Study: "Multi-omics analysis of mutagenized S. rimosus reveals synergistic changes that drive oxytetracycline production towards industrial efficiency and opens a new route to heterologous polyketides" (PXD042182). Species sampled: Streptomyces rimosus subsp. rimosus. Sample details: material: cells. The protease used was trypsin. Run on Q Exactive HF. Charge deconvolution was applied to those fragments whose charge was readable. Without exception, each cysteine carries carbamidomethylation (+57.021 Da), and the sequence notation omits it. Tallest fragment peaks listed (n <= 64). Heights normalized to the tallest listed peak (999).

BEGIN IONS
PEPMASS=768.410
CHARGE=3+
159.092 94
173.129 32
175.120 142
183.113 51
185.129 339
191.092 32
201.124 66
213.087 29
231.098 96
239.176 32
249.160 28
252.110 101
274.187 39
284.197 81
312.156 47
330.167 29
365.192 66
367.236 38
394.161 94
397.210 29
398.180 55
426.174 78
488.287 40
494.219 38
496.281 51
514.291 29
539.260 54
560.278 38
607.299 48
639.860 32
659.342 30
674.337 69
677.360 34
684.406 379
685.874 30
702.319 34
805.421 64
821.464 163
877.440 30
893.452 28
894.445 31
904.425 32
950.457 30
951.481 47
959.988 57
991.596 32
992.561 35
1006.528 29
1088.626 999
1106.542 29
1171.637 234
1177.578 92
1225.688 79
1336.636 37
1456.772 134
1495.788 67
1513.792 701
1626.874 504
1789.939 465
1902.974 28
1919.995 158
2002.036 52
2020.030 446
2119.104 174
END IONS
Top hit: ALVTEYIGSGSHPGLHPVALER
Match confidence: very strong
Modifications: none
Monoisotopic mass: 2302.2070 Da
Intensity explained: 76%
Bonds covered: 13 of 21
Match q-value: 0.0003
Stretches of unproven order: A1-L2, S9-S11, P13-L15, P17-V18, A19-E21
Interpreted peaks: y10 at 1088.626; y15 at 1513.792; y16 at 1626.874; y17 at 1789.939; y19 at 2020.030; y6 at 684.406; b2 at 185.129; y20 at 2119.104; y7 at 821.464; y1 at 175.120; y14 at 1456.772; int. TE at 231.098; int. TEY at 394.161; b3 at 284.197; y11 at 1225.688; y15-H2O at 1495.788; int. VT at 201.124; y16-NH3^2 at 805.421; y18^2 at 959.988; y19-H2O at 2002.036; int. VT-H2O at 183.113; int. VTE-H2O at 312.156; y18-NH3^2 at 951.481; y4 at 488.287; b4-H2O at 367.236; b6 at 677.360; int. VT-CO at 173.129; b6-H2O at 659.342; int. VTE at 330.167; int. TE-H2O at 213.087; b5 at 514.291